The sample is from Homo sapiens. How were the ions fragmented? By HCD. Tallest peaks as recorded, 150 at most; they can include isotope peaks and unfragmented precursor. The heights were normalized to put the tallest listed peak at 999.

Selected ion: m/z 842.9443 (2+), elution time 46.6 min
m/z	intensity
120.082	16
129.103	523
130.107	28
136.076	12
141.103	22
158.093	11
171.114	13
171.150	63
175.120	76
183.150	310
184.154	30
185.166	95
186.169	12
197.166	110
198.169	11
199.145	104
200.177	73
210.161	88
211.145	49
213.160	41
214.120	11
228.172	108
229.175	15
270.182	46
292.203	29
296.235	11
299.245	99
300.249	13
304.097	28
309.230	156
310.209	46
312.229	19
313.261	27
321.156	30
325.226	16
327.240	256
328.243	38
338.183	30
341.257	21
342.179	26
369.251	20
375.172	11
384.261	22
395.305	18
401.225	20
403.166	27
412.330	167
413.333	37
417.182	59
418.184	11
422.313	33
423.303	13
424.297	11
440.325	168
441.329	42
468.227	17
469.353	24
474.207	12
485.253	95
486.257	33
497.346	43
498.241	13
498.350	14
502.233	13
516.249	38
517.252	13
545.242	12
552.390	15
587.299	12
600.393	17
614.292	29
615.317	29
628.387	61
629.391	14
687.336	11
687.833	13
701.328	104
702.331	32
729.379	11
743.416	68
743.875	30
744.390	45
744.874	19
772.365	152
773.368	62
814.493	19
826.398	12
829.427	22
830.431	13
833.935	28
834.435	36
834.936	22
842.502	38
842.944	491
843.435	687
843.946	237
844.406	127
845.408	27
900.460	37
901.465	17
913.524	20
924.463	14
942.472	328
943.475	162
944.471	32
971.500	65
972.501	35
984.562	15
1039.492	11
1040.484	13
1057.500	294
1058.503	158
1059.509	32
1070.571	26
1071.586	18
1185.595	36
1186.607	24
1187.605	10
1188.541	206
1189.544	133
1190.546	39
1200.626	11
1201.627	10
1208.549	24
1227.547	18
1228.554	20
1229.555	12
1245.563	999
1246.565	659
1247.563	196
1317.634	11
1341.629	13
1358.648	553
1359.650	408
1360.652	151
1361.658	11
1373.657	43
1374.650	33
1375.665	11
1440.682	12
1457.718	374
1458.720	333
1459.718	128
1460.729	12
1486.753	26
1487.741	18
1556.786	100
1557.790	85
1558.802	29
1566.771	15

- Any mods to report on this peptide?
  No, there is none to report.

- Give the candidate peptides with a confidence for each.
  KVVIGMDVAASEFYR
Estimated confidence: 99%

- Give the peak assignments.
  y11 = 1245.563, y11 M+1 = 1246.565, y12 = 1358.648, parent++ = 842.944, y12 M+1 = 1359.650, y13 = 1457.718, y13 M+1 = 1458.720, y8 = 942.472, y9 = 1057.500, b3 = 327.240, y10 = 1188.541, y11 M+2 = 1247.563, b4 = 440.325, a4 = 412.330, y8 M+1 = 943.475, y9 M+1 = 1058.503, b3-H2O = 309.230, y6 = 772.365, y12 M+2 = 1360.652, y10 M+1 = 1189.544, y13 M+2 = 1459.718, b2 = 228.172, y5 = 701.328, int VV = 199.145, y14 = 1556.786, a3 = 299.245, y3 = 485.253, int VI-CO = 185.166, b2-H2O = 210.161, y14 M+1 = 1557.790, y1 = 175.120, a2 = 200.177, b7 = 743.416, int VV-CO = 171.150, y6 M+1 = 773.368, b6 = 628.387, int IGMD = 417.182, b2-NH3 = 211.145, int VIG = 270.182, b5 = 497.346, b4 M+1 = 441.329, int VI = 213.160, y10 M+2 = 1190.546, b3 M+1 = 328.243, a4 M+1 = 413.333, parent-NH3++ = 834.435, b4-H2O = 422.313, y3 M+1 = 486.257, y9 M+2 = 1059.509, y5 M+1 = 702.331, y8 M+2 = 944.471, y2-NH3 = 321.156, y2 = 338.183, y14 M+2 = 1558.802, y4 = 614.292, int GMD = 304.097, parent-H2O++ = 833.935, int GMDV = 403.166, a5 = 469.353, parent-NH3++ M+1 = 834.936, int VVIG = 369.251, int VIGM = 401.225, y11-H2O M+1 = 1228.554, b9 = 913.524, int VVI = 312.229, y11-H2O = 1227.547, y3-NH3 = 468.227, a6 = 600.393, imm F = 120.082, b10 = 984.562, b2 M+1 = 229.175, b5 M+1 = 498.350, b6 M+1 = 629.391, y8-H2O = 924.463, y12-NH3 = 1341.629, a3 M+1 = 300.249, b4-NH3 = 423.303, int IG = 171.114, y13 M+3 = 1460.729, imm Y = 136.076, y11-H2O M+2 = 1229.555, int VI-CO M+1 = 186.169, y13-NH3 = 1440.682, y9-H2O = 1039.492, b12 = 1200.626, y12 M+3 = 1361.658, y1-NH3 = 158.093, int IGMD M+1 = 418.184, b12 M+1 = 1201.627

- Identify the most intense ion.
  The ion y11 accounts for m/z 1245.563: the last 11 residues (GMDVAASEFYR), charge 1+.

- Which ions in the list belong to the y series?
  y1, y2, y3, y4, y5, y6, y8, y9, y10, y11, y12, y13 and y14.

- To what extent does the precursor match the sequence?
  Against the calculated m/z of 842.9400, the error is +5.1 ppm.